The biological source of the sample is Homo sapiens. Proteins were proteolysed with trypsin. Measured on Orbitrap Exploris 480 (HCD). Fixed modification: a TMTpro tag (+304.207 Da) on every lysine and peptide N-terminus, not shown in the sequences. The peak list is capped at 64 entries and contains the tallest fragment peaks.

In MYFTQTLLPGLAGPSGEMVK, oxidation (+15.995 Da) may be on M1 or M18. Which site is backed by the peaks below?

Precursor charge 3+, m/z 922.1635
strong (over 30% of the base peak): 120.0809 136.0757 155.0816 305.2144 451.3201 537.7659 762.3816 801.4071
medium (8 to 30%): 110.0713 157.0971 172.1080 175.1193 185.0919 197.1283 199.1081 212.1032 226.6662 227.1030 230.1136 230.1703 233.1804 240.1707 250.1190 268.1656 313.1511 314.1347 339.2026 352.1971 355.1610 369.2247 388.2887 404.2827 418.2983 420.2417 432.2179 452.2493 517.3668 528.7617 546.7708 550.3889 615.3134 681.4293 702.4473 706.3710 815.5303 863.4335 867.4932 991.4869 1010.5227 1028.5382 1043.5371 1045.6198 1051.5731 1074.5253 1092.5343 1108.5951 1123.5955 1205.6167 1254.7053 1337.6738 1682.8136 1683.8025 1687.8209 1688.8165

b2 at 615.3134, b3 at 762.3816 and y8 at 1108.5951: consistent with M1, not with M18. The site is M1, that is, M[Oxidation]YFTQTLLPGLAGPSGEMVK.

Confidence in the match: 99%
Ion assignments: y1 (451.3201), y2 (550.3889), y3 (681.4293), y5 (867.4932), y7 (1051.5731), y8 (1108.5951), b1 (452.2493), b2 (615.3134), b3 (762.3816), b4 (863.4335), b5 (991.4869), b6 (1092.5343), b7 (1205.6167), b6-CH4SO (1028.5382), b6-H2O (1074.5253), b8-CH4SO (1254.7053), int(LPG) (268.1656), int(AGPS) (313.1511), int(PGLA) (339.2026), Imm-F (120.0809), Imm-Y (136.0757), whole tag (305.2144)